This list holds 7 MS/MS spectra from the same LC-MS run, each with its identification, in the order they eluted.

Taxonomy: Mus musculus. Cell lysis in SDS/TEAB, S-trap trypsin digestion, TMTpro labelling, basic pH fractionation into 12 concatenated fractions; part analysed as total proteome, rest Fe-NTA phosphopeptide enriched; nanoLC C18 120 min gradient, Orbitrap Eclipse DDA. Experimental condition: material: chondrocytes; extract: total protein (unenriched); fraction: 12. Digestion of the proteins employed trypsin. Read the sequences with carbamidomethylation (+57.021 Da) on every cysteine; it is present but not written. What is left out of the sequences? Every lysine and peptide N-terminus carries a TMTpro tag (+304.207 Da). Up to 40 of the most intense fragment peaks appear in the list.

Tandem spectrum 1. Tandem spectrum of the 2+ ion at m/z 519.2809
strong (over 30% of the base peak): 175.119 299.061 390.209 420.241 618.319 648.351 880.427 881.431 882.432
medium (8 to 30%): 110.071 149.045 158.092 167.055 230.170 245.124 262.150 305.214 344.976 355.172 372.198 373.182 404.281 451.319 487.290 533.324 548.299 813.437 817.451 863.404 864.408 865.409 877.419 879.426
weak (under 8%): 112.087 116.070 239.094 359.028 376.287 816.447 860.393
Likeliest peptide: DLDGASR
ID confidence: 98%
Formula: C36[13C]7H73N11[15N]2O16
Monoisotopic mass: 1036.5474 Da
Mass error: -0.1 ppm
Bonds covered: 5 of 6
Protein: RING finger protein 222 (Rnf222, Q8CEF8)
Order not fixed by the main ion series: G4-A5
Ions assigned: imm(R-NH3) (112.087); y1-NH3 (158.092); y1 (175.119); y2-NH3 (245.124); y2 (262.150); cleaved tag (305.214); y4-H2O (372.198); y4-NH3 (373.182); y4 (390.209); b1 (420.241); b2 (533.324); y6 (618.319); b3 (648.351)

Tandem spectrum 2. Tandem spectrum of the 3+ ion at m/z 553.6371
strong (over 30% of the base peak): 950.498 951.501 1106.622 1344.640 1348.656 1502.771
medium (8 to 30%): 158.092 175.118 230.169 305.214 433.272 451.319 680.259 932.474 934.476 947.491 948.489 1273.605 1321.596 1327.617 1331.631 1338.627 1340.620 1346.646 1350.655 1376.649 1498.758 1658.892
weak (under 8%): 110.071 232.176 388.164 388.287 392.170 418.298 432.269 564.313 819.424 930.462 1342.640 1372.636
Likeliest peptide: LKEQCGCR
ID confidence: 90%
Formula: C56[13C]14H121N17[15N]4O20S2
Monoisotopic mass: 1657.8889 Da
Mass error: +0.3 ppm
Bonds covered: 4 of 7
Protein: UDP-glucose 4-epimerase (Gale, Q8R059)
Order not fixed by the main ion series: K2-E3, Q4-C5, G6-C7
Ions assigned: y1-NH3 (158.092); y1 (175.118); cleaved tag (305.214); y3 (392.170); b1 (418.298); y5 (680.259); p (1658.892)

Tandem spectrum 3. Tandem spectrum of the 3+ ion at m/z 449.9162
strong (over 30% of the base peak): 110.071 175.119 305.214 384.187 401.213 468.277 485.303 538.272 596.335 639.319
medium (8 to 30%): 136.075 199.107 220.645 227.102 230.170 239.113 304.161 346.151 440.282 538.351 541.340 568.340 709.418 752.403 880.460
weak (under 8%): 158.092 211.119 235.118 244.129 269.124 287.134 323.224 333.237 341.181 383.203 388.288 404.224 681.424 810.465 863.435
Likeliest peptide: YQITHPER
ID confidence: 99%
Formula: C54[13C]7H95N15[15N]2O17
Monoisotopic mass: 1346.7267 Da
Mass error: +0.0 ppm
Bonds covered: 7 of 7
Protein: Mannose-1-phosphate guanylyltransferase regulatory subunit alpha (Gmppa, Q922H4)
Order not fixed by the main ion series: none
Ions assigned: imm(H) (110.071); imm(Y) (136.075); y1-NH3 (158.092); y1 (175.119); internal PE-CO (199.107); internal TH-CO (211.119); internal PE (227.102); internal HP (235.118); internal TH (239.113); y2-NH3 (287.134); y2 (304.161); cleaved tag (305.214); y3-H2O (383.203); y3-NH3 (384.187); y3 (401.213); a1 (440.282); b1 (468.277); y4 (538.272); a2 (568.340); b2 (596.335); y5 (639.319); a3 (681.424); b3 (709.418); y6 (752.403); b4 (810.465); y7-NH3 (863.435); y7 (880.460)

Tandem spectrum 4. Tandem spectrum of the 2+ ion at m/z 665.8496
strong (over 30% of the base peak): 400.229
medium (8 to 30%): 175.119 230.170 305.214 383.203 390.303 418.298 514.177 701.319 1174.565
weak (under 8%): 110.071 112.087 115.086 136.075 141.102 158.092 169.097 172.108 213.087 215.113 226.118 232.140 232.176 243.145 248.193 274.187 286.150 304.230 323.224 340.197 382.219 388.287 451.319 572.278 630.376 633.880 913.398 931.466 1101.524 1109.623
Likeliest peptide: LPDEGDPAGR
ID confidence: 99%
Formula: C50[13C]7H92N14[15N]2O20
Monoisotopic mass: 1329.6849 Da
Mass error: -0.2 ppm
Bonds covered: 6 of 9
Protein: Solute carrier family 38 member 10 (Slc38a10, Q5I012)
Order not fixed by the main ion series: P2-D3, G5-D6, P7-A8
Ions assigned: imm(R-NH3) (112.087); internal PA-CO (141.102); y1-NH3 (158.092); internal PA (169.097); y1 (175.119); internal PD (213.087); y2-NH3 (215.113); internal PAG (226.118); y2 (232.140); y3-NH3 (286.150); cleaved tag (305.214); y4-H2O (382.219); y4-NH3 (383.203); a1 (390.303); y4 (400.229); b1 (418.298); internal PDEGD (514.177); y6 (572.278); b3 (630.376); y7 (701.319); y9 (913.398); b6 (931.466)

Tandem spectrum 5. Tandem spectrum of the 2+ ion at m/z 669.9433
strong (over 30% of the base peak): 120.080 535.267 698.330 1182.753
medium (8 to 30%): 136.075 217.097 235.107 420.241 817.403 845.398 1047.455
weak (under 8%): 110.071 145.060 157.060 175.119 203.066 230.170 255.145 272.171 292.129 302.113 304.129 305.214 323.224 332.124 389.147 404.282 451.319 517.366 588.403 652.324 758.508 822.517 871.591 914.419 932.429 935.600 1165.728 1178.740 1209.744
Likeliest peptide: VIALGLPVPR
ID confidence: 90%
Formula: C57[13C]7H112N14[15N]2O14
Monoisotopic mass: 1337.8719 Da
Mass error: +0.1 ppm
Bonds covered: 7 of 9
Protein: von Willebrand factor A domain-containing protein 8 (Vwa8, Q8CC88)
Order not fixed by the main ion series: L4-G5, P7-V8
Ions assigned: y1 (175.119); y2-NH3 (255.145); y2 (272.171); cleaved tag (305.214); b1 (404.282); b2 (517.366); b3 (588.403); b5 (758.508); y8 (822.517); b6 (871.591); y9 (935.600)

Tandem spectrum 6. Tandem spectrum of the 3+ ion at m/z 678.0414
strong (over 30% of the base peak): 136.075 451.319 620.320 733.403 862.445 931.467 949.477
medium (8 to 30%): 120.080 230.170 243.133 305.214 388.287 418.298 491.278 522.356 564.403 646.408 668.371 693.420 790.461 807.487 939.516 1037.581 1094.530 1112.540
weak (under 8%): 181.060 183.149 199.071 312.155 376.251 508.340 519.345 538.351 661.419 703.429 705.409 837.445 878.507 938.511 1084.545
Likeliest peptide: ADEIESYLENLK
ID confidence: 99%
Formula: C78[13C]14H148N16[15N]4O30
Monoisotopic mass: 2031.1021 Da
Mass error: +0.1 ppm
Bonds covered: 10 of 11
Protein: Transmembrane protein 87A (Tmem87a, Q8BXN9)
Order not fixed by the main ion series: E9-N10
Ions assigned: imm(Y) (136.075); internal EI (243.133); cleaved tag (305.214); b1 (376.251); y1 (451.319); b2 (491.278); y2 (564.403); b3 (620.320); y3-NH3 (661.419); a4 (705.409); b4 (733.403); y4-NH3 (790.461); y4 (807.487); b5 (862.445); b6-H2O (931.467); b6 (949.477); a7 (1084.545); b7-H2O (1094.530); b7 (1112.540)

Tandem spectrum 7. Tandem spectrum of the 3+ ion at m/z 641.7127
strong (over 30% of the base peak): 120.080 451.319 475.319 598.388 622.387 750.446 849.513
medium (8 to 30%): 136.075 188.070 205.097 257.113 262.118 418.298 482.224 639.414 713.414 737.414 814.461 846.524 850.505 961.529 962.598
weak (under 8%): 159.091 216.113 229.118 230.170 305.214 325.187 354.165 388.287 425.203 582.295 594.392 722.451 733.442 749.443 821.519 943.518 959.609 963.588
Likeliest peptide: LGFQVIFTDFK
ID confidence: 99%
Formula: C81[13C]14H145N15[15N]4O22
Monoisotopic mass: 1922.1163 Da
Mass error: +0.0 ppm
Bonds covered: 10 of 10
Protein: TATA box-binding protein-like 1 (Tbpl1, P62340)
Order not fixed by the main ion series: none
Ions assigned: imm(F) (120.080); internal GF (205.097); cleaved tag (305.214); b1 (418.298); y1 (451.319); b2 (475.319); a3 (594.392); y2 (598.388); b3 (622.387); y3 (713.414); a4 (722.451); b4 (750.446); y4 (814.461); a5 (821.519); b5 (849.513); y5-H2O (943.518); y5 (961.529); b6 (962.598)